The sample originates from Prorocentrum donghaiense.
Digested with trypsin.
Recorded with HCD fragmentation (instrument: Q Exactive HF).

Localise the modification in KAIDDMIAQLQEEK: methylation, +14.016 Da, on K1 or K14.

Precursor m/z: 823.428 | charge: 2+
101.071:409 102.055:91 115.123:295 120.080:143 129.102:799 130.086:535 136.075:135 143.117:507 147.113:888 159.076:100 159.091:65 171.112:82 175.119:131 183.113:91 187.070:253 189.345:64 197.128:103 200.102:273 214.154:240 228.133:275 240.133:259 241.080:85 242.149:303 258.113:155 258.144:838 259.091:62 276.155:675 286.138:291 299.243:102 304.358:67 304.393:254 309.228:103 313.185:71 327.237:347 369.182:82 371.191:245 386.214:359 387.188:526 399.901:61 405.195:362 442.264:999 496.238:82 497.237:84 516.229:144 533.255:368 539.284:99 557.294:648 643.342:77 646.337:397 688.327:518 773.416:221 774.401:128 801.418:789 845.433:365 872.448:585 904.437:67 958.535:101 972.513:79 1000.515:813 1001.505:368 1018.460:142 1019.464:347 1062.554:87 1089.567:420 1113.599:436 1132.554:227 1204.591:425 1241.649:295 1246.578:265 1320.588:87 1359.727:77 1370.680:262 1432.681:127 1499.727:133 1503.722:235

The modification is placed on K1, which gives K(me)AIDDMIAQLQEEK. y1 at 147.113, b4 at 442.264 and b9 at 1000.515 can be explained by K1 but not by K14.

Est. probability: 90%
Peak assignments: 101.07 Imm-Q | 102.06 Imm-E | 115.12 a1 | 129.10 y1-H2O | 130.09 y1-NH3 | 147.11 y1 | 197.13 b2-NH3 | 200.10 int AQ | 214.15 b2 | 241.08 int EE-H2O | 242.15 int QL | 258.14 y2-H2O | 259.09 int EE | 276.16 y2 | 299.24 a3 | 309.23 b3-H2O | 313.19 int IAQ | 327.24 b3 | 371.19 int LQE | 387.19 y3-H2O | 405.20 y3 | 442.26 b4 | 516.23 y4-NH3 | 533.26 y4 | 539.28 b5-H2O | 557.29 b5 | 646.34 y5 | 688.33 b6 | 773.42 a7 | 774.40 y6 | 801.42 b7 | 845.43 y7 | 872.45 b8 | 958.54 y8 | 972.51 a9 | 1000.52 b9 | 1089.57 y9 | 1113.60 b10 | 1204.59 y10 | 1241.65 b11 | 1370.68 b12 | 1432.68 y12 | 1499.73 b13 | 1503.72 y13